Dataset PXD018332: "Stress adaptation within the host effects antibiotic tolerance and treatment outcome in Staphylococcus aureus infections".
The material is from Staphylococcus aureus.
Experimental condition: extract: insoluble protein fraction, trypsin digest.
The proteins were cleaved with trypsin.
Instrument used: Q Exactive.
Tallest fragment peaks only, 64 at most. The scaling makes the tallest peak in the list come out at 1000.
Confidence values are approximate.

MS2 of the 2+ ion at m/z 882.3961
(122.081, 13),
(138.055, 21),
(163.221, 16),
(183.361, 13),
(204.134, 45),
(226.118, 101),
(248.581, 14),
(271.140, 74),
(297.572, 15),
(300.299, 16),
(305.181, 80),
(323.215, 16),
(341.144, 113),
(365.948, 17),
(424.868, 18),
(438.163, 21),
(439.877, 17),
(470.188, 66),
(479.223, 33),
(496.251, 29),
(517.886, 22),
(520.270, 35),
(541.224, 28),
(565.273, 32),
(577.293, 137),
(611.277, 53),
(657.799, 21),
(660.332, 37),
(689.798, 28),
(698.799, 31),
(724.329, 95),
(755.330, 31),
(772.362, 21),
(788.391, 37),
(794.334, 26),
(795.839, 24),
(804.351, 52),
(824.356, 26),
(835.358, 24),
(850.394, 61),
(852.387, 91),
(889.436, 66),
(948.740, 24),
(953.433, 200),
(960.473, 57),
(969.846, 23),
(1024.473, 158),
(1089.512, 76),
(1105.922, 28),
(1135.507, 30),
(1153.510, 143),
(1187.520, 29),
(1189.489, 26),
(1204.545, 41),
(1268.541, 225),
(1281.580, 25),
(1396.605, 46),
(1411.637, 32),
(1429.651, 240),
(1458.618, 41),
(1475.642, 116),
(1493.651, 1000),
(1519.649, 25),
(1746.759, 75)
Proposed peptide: VGNPQDEATQM[+15.9949]GSQTGK (99%)
Molecular formula: C69H114N22O30S; Theoretical neutral mass: 1762.7792 Da; Share of listed intensity explained: 85%; Order not fixed by the main ion series: V1-G2, S13-Q14, G16-K17
Peak annotations:
204.134	y2
226.118	internal-PQ
271.140	b3
305.181	y3
341.144	internal-PQD
470.188	internal-PQDE
479.223	b5-NH3
496.251	b5
520.270	y5
541.224	internal-PQDEA
577.293	y6
611.277	b6
660.332	y7-CH4SO
689.798	y13-H2O^2
698.799	y13^2
724.329	y7
788.391	y8-CH4SO
794.334	b8-NH3
795.839	y15-NH3^2
804.351	y15^2
824.356	y16-NH3^2
835.358	y8-NH3
850.394	precursor-CH4SO^2
852.387	y8
889.436	y9-CH4SO
953.433	y9
960.473	y10-CH4SO
1024.473	y10
1089.512	y11-CH4SO
1135.507	y11-H2O
1153.510	y11
1204.545	y12-CH4SO
1268.541	y12
1396.605	y13
1429.651	y14-CH4SO
1475.642	y14-H2O
1493.651	y14